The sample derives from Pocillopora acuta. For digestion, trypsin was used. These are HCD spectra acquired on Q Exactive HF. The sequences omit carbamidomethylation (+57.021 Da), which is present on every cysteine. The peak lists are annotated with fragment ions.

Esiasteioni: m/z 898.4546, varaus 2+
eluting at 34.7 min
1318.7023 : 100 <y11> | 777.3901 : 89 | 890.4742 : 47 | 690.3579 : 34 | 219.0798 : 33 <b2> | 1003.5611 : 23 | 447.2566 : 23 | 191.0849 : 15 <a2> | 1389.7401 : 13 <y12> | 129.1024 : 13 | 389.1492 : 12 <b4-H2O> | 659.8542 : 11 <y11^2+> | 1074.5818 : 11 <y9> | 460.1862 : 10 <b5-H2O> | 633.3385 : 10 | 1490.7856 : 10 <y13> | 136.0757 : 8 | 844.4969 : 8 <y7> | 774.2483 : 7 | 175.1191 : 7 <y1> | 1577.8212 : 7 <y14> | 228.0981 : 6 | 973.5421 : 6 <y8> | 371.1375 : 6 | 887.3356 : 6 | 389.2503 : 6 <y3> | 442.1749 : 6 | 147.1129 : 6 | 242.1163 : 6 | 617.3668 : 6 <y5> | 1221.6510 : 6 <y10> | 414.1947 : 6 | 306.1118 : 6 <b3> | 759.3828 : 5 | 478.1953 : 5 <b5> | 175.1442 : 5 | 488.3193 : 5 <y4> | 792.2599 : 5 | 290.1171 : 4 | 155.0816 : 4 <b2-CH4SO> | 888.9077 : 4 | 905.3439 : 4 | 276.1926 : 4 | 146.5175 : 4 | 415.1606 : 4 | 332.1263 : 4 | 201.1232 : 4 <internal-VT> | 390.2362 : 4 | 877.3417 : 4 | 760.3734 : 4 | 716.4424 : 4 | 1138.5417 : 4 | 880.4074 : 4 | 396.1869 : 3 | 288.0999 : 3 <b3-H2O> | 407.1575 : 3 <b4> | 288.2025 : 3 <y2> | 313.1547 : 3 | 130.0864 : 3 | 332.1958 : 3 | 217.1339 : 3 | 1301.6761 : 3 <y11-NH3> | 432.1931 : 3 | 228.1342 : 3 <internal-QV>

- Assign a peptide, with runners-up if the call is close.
  M(ox)ASTAPFTEQVEVTLR
Assignment confidence: probable
Runners-up: nothing close

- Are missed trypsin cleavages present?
  It has none.

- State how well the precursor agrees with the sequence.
  The calculated m/z comes out at 898.4484, for an error of +6.9 ppm.